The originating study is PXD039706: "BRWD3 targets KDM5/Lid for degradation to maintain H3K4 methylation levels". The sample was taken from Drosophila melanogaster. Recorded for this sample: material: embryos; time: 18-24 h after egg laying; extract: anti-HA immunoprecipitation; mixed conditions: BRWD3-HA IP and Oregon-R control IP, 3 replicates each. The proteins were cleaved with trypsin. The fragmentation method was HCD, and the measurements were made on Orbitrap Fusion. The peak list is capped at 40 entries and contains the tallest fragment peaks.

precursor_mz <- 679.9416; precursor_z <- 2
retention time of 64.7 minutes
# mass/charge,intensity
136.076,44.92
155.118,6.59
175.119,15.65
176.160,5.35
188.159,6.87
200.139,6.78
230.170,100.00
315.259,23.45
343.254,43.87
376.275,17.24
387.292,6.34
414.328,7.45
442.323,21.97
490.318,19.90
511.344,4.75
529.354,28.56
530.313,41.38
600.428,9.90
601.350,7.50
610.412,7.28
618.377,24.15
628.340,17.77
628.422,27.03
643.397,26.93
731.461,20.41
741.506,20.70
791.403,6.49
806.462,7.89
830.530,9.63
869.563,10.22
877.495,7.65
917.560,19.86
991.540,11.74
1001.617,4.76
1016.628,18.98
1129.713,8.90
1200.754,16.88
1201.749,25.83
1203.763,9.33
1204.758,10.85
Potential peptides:
- [TMT6plex]-LVSVIQNK[TMT6plex] (confident)
Modifications: a TMT 6/10/11-plex tag on the N-terminus and a TMT 6/10/11-plex tag on K8
Theoretical neutral mass: 1357.8699 Da
Precursor mass error: -0.9 ppm
Intensity explained: 61%
Observed mass: 1357.869 Da
Residues the ladder does not order: none
Peak assignments:
- intact tag, 230.170
- a1, 315.259
- b1, 343.254
- y1, 376.275
- a2, 414.328
- b2, 442.323
- y2, 490.318
- b3-H2O, 511.344
- b3, 529.354
- a4, 600.428
- y3-NH3, 601.350
- b4-H2O, 610.412
- y3, 618.377
- b4, 628.422
- y4, 731.461
- b5, 741.506
- y5, 830.530
- b6, 869.563
- y6, 917.560
- y7, 1016.628